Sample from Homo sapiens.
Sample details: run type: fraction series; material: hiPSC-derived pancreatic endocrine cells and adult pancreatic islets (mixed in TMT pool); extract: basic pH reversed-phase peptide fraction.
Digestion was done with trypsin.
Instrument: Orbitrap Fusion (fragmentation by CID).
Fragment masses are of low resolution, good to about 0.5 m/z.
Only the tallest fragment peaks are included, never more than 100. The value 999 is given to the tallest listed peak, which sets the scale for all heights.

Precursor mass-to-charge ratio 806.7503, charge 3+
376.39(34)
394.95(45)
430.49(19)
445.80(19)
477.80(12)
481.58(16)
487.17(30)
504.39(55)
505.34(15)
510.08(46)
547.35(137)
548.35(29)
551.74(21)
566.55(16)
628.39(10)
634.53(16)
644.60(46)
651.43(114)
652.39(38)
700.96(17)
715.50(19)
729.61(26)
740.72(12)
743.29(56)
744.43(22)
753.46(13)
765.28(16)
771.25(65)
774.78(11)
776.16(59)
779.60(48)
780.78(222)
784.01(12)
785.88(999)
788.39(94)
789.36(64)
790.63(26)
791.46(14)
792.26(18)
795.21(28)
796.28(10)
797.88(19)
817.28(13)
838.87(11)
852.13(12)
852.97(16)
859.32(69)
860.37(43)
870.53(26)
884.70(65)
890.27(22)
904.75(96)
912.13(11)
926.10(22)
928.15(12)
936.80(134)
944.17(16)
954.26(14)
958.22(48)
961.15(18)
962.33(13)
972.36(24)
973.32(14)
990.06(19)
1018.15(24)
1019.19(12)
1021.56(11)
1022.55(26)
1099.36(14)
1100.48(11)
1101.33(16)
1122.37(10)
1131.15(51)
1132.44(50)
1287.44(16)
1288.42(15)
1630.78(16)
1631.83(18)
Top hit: (tmt)-DSDPVM(ox)AGIGEEIAHFQK(tmt)
Estimated confidence: secure, 99%
Precursor error: -0.5 ppm
Intensity explained: 33%
Bonds covered: 10 of 17
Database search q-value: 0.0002
Protein match: Nuclear pore complex protein Nup214 (NUP214, P35658)
Location: 698-715
Observed mass: 2417.229 Da
Peak assignments: 376.39 is y_1+ | 394.95 is y_4++ | 504.39 is y_2+ | 505.34 is y_2+ M+1 | 547.35 is b_3+ | 548.35 is b_3+ M+1 | 644.60 is y_9++ | 651.43 is y_3+ | 652.39 is y_3+ M+1 | 729.61 is y_11++ | 743.29 is b_5+ | 744.43 is b_5+ M+1 | 780.78 is b_13++ | 788.39 is y_4+ | 884.70 is b_15++ | 890.27 is b_6+ | 936.80 is y_15++ | 958.22 is b_16++